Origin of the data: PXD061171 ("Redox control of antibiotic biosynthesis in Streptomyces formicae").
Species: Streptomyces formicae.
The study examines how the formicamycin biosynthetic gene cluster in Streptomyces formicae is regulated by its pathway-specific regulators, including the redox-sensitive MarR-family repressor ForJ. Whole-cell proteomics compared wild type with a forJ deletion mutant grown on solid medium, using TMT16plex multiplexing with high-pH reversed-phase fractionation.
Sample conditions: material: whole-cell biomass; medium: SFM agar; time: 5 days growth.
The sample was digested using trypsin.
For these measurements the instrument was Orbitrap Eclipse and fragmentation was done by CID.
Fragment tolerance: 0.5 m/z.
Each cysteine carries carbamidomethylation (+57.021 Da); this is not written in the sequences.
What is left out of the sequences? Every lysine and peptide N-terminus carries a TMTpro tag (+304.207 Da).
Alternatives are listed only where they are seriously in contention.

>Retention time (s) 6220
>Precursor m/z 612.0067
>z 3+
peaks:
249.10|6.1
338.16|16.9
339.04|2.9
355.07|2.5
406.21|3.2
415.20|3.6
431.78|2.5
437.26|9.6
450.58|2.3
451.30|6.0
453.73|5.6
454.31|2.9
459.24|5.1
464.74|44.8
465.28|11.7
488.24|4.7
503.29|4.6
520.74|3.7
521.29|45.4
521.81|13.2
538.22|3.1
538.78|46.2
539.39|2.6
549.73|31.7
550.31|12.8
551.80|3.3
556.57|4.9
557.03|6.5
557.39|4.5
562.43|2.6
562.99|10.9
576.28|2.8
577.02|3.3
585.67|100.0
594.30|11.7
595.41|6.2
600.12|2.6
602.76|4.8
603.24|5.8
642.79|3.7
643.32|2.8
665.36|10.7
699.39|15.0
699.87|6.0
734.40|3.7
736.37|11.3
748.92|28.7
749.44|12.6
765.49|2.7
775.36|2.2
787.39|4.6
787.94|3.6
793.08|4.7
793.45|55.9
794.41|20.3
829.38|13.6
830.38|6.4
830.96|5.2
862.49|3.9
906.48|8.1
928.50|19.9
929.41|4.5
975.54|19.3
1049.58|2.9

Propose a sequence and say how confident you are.
FFTEVLGADLVYR
Conf.: firm, 99%

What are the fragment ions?
* 585.67 = b8(2+)
* 793.45 = y7
* 521.29 = b6(2+)
* 464.74 = b5(2+)
* 549.73 = b7(2+)
* 748.92 = b11(2+)
* 794.41 = y7 13C
* 928.50 = b5
* 338.16 = y2
* 699.39 = b10(2+)
* 829.38 = b4
* 550.31 = y4
* 736.37 = y6
* 665.36 = y5
* 437.26 = y3
* 906.48 = y8
* 453.73 = y8(2+)
* 503.29 = y9(2+)
* 929.41 = b5 13C
* 642.79 = b9(2+)
* 775.36 = y7-H2O

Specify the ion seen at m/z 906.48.
m/z 906.48 is labelled y8, which refers to the last 8 residues (LGADLVYR), charge 1+.